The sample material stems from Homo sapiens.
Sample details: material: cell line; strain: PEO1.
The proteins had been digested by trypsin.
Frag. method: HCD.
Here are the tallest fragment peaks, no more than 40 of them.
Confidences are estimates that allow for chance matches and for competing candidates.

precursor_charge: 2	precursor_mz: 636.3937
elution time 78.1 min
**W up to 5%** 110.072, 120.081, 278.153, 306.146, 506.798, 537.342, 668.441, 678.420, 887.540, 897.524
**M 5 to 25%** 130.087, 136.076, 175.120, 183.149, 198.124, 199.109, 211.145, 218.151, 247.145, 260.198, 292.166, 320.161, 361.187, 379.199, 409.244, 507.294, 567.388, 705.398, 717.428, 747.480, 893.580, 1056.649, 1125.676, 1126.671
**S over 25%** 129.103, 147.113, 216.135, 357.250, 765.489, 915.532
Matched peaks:
129.10: y1-18
357.25: y3
765.49: y7
216.14: b2
915.53: b8
147.11: y1
292.17: internal-KY
379.20: b3
183.15: internal-PI-28
1056.65: y9
893.58: y8
130.09: y1-17
211.15: internal-PI
567.39: y5
361.19: b3-18
507.29: b4
747.48: y7-18
260.20: y2
198.12: b2-18
409.24: internal-PTPI
705.40: b6
1126.67: b10 isotope
1125.68: b10
136.08: imm Y
199.11: b2-17
887.54: a8
506.80: b9^2
668.44: y6
897.52: b8-18
Best hit: SKYKPTPIPIK (prob. 0.99)
Mods: none; Formula: C61H102N14O15; Theoretical neutral mass: 1270.7649 Da; Precursor mass error: +6.2 ppm; Cleavages seen: 8 of 10; Protein: Desmoglein-2 (DSG2, Q14126); Protein's organism: Homo sapiens; Measured neutral mass: 1270.773 Da; Order not fixed by the main ion series: S1-K2, P7-I8